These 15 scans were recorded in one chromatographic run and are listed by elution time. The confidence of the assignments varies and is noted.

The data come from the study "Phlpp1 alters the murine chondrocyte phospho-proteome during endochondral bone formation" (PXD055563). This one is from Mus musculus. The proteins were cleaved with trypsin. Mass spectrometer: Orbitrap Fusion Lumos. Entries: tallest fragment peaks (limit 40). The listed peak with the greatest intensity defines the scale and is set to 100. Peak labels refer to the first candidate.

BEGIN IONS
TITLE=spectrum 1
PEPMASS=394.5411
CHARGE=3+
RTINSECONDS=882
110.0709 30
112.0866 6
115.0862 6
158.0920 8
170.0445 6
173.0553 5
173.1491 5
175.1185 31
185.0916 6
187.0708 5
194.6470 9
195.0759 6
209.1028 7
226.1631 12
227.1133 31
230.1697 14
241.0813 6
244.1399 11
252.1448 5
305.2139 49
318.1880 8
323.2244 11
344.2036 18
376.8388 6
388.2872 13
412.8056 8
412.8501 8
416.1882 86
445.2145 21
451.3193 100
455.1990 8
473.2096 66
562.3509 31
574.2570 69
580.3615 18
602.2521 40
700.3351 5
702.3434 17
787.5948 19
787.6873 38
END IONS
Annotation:
112.09 → immonium R-NH3
173.06 → GD internal
187.07 → GE internal
226.16 → y1++
227.11 → b2-NH3
244.14 → b2
305.21 → cleaved tag
416.19 → b4
445.21 → a5
451.32 → y1
455.20 → b5-H2O
473.21 → b5
562.35 → y2-H2O
574.26 → a6
580.36 → y2
602.25 → b6
Leading candidate: SRGDGEEK(tmtpro) (99%)

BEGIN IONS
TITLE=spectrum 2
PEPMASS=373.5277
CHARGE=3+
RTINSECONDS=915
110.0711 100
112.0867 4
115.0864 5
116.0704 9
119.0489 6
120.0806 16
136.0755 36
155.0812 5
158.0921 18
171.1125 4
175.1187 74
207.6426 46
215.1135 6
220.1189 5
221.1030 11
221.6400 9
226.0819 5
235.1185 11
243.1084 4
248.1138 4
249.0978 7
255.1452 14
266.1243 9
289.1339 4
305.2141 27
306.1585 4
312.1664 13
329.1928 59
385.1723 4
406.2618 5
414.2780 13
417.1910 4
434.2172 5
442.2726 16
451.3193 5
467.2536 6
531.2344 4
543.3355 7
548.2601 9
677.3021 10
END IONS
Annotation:
110.07 → immonium H
112.09 → immonium R-NH3
158.09 → y1-NH3
175.12 → y1
215.11 → y2-NH3
221.64 → b1++
305.21 → cleaved tag
414.28 → a1
417.19 → y4-NH3
434.22 → y4
442.27 → b1
531.23 → y5-NH3
548.26 → y5
677.30 → y6
Leading candidate: (tmtpro)-HQ(deam)NAMGR (85%); or (tmtpro)-HQN(deam)AMGR (10%)
The fragments leave the site open.

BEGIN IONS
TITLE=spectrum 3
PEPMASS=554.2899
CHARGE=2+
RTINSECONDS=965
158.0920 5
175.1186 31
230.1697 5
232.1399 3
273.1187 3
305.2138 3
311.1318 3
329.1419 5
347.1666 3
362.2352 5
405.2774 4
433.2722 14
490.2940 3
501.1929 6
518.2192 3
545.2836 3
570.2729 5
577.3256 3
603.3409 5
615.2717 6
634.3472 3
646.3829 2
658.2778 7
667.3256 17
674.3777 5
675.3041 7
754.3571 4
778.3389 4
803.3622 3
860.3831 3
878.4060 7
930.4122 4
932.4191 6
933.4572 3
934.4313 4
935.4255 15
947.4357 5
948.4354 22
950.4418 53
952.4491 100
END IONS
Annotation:
158.09 → y1-NH3
175.12 → y1
305.21 → cleaved tag
362.24 → b1
405.28 → a2
433.27 → b2
501.19 → D(na)YSL internal
545.28 → p-H2O++
658.28 → y5-NH3
675.30 → y5
933.46 → b6
Leading candidate: (tmtpro)-GADYSLR with a sodium ion in place of a proton (+21.982 Da); the site is not settled (80%)

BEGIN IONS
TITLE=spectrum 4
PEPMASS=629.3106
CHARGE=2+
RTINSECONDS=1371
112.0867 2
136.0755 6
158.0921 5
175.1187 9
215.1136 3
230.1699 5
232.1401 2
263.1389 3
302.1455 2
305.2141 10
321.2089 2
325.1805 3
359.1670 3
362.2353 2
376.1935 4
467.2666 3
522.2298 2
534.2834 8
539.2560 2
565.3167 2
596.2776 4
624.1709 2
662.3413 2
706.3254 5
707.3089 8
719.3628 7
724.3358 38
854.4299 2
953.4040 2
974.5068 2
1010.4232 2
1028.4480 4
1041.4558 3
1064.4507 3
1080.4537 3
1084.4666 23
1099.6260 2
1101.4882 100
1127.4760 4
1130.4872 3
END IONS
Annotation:
112.09 → immonium R-NH3
136.08 → immonium Y
158.09 → y1-NH3
175.12 → y1
215.11 → y2-NH3
232.14 → y2
302.15 → y3-NH3
305.21 → cleaved tag
359.17 → y4-NH3
362.24 → b1
376.19 → y4
522.23 → y5-NH3
534.28 → b3
539.26 → y5
596.28 → y6
662.34 → b4
706.33 → y7-H2O
707.31 → y7-NH3
719.36 → b5
724.34 → y7
Leading candidate: (tmtpro)-GGDQGYGSGR (99%)

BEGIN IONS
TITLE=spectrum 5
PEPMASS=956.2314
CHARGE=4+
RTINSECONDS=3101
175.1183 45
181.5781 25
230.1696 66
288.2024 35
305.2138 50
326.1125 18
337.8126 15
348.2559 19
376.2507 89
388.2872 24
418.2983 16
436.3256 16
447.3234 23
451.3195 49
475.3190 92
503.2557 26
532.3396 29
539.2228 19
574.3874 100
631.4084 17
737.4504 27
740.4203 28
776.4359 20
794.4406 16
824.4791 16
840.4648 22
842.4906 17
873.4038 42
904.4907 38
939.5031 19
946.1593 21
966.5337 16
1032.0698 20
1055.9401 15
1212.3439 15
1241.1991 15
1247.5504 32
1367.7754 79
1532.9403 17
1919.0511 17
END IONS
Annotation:
175.12 → y1
305.21 → cleaved tag
503.26 → y5
776.44 → b9++
840.46 → b10++
873.40 → y9
904.49 → b11++
1247.55 → y13
1367.78 → b7
Leading candidate: (tmtpro)-K(tmtpro)ANSTQEPSQQPASSGASPLSASEGPESPGSSR (90%)

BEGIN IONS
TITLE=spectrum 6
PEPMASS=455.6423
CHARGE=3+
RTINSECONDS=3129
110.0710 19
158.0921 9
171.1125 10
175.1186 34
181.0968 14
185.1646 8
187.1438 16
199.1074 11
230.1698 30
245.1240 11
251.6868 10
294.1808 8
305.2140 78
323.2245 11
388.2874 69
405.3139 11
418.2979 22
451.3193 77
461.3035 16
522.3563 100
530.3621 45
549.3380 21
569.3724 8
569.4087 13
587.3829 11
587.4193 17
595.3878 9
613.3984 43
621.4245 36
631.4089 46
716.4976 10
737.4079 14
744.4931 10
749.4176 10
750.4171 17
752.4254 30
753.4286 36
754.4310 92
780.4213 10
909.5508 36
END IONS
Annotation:
305.21 → cleaved tag
405.31 → a1
451.32 → y1
522.36 → y2
530.36 → b2
613.40 → b3-H2O
621.42 → y3
631.41 → b3
716.50 → y4-H2O
744.49 → b4
Leading candidate: K(tmtpro)PTLVAK(tmtpro) (85%)

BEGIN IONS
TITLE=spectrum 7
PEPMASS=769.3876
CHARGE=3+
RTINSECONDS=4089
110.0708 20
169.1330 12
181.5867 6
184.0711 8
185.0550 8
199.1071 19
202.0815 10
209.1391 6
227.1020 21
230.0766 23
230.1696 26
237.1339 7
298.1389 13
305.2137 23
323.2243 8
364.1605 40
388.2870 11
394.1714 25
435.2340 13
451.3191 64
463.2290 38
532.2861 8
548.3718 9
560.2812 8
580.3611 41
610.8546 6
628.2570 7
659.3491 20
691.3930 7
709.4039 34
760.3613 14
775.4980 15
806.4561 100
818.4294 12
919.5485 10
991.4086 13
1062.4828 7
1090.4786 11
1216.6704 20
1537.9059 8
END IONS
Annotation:
110.07 → immonium H
199.11 → PE-CO internal
202.08 → a2
209.14 → HV-CO internal
227.10 → PE internal
230.08 → b2
237.13 → HV internal
298.14 → PAE internal
305.21 → cleaved tag
364.16 → PEH internal
451.32 → y1
463.23 → VPEH internal
560.28 → PVPEH internal
580.36 → y2
628.26 → b6
659.35 → PVPEHV internal
691.39 → y3-H2O
709.40 → y3
806.46 → y4
919.55 → y5
991.41 → b9
1062.48 → a10
1090.48 → b10
1216.67 → y8
Leading candidate: NDSDPVPEHVPAELPEEK(tmtpro) (99%)

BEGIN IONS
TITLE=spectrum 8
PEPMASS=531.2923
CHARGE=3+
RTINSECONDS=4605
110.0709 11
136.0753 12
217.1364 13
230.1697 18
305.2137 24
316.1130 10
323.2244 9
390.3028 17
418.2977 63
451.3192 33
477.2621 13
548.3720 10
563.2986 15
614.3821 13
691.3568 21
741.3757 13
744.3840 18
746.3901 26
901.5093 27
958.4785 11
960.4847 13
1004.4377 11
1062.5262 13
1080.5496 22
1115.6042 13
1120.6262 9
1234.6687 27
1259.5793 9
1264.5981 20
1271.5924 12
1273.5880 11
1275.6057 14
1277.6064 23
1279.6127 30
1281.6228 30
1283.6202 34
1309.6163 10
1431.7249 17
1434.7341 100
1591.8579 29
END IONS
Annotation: -
Leading candidate: unassigned

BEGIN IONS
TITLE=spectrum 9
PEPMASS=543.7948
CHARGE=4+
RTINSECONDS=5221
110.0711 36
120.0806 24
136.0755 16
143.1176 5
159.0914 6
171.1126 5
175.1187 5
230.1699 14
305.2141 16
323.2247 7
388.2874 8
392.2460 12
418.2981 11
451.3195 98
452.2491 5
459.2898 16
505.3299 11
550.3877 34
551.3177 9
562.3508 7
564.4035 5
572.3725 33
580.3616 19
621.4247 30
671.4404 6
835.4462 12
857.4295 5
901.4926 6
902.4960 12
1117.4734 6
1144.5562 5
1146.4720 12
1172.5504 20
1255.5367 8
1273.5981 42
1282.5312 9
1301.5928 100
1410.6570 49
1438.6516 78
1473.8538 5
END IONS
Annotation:
110.07 → immonium H
143.12 → AV-CO internal
159.09 → immonium W
171.11 → AV internal
305.21 → cleaved tag
392.25 → b1
451.32 → y1
505.33 → b2
550.39 → y2
621.42 → y3
835.45 → b5
1144.56 → a7
1172.55 → b7
1273.60 → a8
1301.59 → b8
1410.66 → a9
1438.65 → b9
Leading candidate: (tmtpro)-SLTNDWEEHLAVK(tmtpro) plus a sodium ion in place of a proton (+21.982 Da), site not determined (90%)

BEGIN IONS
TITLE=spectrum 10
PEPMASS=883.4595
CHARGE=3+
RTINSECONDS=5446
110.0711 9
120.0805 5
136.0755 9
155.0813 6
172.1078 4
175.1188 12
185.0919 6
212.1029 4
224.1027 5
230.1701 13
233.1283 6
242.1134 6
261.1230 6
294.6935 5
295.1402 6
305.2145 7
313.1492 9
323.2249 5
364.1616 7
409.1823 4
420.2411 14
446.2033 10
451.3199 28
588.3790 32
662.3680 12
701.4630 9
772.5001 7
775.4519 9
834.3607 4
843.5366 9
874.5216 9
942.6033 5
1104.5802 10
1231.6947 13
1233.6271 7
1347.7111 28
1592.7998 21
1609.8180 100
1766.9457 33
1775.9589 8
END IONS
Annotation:
110.07 → immonium H
120.08 → immonium F
136.08 → immonium Y
212.10 → b3
224.10 → PGS-H2O internal
242.11 → PGS internal
294.69 → y2++
305.21 → cleaved tag
313.15 → PGSA internal
409.18 → b6-H2O
446.20 → PSFN internal
451.32 → y1
588.38 → y2
701.46 → y3
772.50 → y4
843.54 → y5
942.60 → y6
1231.69 → y9
1775.96 → y14
Leading candidate: GGPGSAVSPYPSFNVSSDVAALHK(tmtpro) (90%)

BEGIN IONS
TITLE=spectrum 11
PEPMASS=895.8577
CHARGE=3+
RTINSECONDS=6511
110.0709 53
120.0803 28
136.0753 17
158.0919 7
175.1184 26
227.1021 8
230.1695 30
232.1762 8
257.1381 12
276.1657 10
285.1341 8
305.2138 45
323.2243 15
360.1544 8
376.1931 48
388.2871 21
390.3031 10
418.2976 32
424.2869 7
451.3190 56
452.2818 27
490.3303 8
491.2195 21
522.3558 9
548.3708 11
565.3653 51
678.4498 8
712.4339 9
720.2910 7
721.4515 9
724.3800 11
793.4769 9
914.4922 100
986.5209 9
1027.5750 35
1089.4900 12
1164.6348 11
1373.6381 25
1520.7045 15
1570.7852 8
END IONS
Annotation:
120.08 → immonium F
136.08 → immonium Y
305.21 → cleaved tag
424.29 → a1
451.32 → y1
452.28 → b1
565.37 → b2
678.45 → b3
721.45 → y4
793.48 → b4
Leading candidate: (tmtpro)-FLIN(deam)GK(tmtpro)PFYFQGVNK(tmtpro) (45%)

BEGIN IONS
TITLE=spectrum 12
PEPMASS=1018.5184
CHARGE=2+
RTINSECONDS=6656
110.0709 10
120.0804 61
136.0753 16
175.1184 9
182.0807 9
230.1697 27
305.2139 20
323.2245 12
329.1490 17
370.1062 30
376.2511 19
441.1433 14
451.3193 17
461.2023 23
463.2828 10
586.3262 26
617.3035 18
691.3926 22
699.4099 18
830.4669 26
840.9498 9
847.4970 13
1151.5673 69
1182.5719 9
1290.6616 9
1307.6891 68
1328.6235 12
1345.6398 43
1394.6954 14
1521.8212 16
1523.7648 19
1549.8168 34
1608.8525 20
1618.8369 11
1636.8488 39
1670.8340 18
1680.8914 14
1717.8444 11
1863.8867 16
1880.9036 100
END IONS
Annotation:
120.08 → immonium F
136.08 → immonium Y
182.08 → y1
305.21 → cleaved tag
329.15 → y2
376.25 → b1
461.20 → PFTD internal
463.28 → b2
691.39 → b4
830.47 → b5-NH3
847.50 → b5
1290.66 → b9-NH3
1307.69 → b9
1328.62 → y11-NH3
1345.64 → y11
1521.82 → a11
1549.82 → b11
1608.85 → a12
1618.84 → b12-H2O
1636.85 → b12
Leading candidate: (tmtpro)-ASLDRPFTDLESAFY (99%)

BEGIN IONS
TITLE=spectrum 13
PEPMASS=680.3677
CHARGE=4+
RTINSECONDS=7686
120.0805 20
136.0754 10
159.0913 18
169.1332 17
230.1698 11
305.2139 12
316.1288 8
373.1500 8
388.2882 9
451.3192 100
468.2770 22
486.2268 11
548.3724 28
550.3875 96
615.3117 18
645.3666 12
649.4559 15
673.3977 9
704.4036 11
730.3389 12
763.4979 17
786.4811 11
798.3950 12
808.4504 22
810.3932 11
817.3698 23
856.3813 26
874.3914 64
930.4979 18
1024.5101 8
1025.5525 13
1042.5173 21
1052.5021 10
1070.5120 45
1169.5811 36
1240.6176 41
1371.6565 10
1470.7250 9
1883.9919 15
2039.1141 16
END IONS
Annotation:
136.08 → immonium Y
159.09 → immonium W
305.21 → cleaved tag
316.13 → WE internal
373.15 → WEG internal
451.32 → y1
468.28 → b1
550.39 → y2
615.31 → b2
649.46 → y3
730.34 → b3
763.50 → y4
810.39 → b5-CH4SO
817.37 → b4
856.38 → b5-H2O
874.39 → b5
1042.52 → a7
1052.50 → b7-H2O
1070.51 → b7
1169.58 → b8
1240.62 → b9
1371.66 → b10
1470.73 → b11
Leading candidate: (tmtpro)-YM(ox)N(deam)SGPVVAMVWEGLNVVK(tmtpro) (99%)

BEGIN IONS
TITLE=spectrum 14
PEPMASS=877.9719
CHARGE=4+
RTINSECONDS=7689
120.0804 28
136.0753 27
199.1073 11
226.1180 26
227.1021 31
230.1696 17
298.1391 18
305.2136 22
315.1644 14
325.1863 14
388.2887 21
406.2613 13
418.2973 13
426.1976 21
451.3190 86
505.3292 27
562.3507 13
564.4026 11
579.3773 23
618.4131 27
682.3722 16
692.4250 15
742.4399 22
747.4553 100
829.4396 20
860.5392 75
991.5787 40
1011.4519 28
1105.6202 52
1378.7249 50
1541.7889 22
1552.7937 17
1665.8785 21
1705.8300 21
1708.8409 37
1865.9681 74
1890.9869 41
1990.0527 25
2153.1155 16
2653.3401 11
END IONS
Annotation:
120.08 → immonium F
136.08 → immonium Y
226.12 → PQ internal
305.21 → cleaved tag
325.19 → PQV internal
406.26 → b1
451.32 → y1
505.33 → b2
562.35 → y2-NH3
579.38 → y2
618.41 → b3
742.44 → y3
747.46 → b4
860.54 → b5
991.58 → b6
1105.62 → b7
1552.79 → b11
1665.88 → b12
1890.99 → b14
1990.05 → b15
2153.12 → b16
Leading candidate: (tmtpro)-TVLELMNPEAQLPQVYPFAADLYQK(tmtpro) with a sodium ion in place of a proton (+21.982 Da) (unlocalised) (90%)

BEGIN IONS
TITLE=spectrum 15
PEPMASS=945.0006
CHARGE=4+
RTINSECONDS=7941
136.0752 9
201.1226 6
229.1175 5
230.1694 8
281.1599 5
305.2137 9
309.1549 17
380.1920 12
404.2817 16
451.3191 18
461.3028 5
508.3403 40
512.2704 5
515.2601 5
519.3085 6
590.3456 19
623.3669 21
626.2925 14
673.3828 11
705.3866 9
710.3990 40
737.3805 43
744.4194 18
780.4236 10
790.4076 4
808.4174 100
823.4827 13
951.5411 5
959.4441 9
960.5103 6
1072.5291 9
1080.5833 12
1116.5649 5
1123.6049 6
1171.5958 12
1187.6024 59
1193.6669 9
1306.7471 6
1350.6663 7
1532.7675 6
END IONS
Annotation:
136.08 → immonium Y
201.12 → TV internal
229.12 → DL internal
305.21 → cleaved tag
309.15 → PPN internal
380.19 → APPN internal
404.28 → b1
451.32 → y1
461.30 → b2
508.34 → y2
590.35 → b3
623.37 → y3
673.38 → b4-CH4SO
710.40 → y4
737.38 → b4
744.42 → b5-CH4SO
780.42 → a5
790.41 → b5-H2O
808.42 → b5
823.48 → y5
951.54 → y6
1080.58 → y7
1116.56 → b8
1123.60 → b9-CH4SO
1187.60 → b9
1193.67 → y8
1306.75 → y9
1350.67 → b10
1532.77 → b12-H2O
Leading candidate: (tmtpro)-VGEM(ox)APPNAYTVTDLVEYSIIIEQLSN(deam)GK(tmtpro) (99%)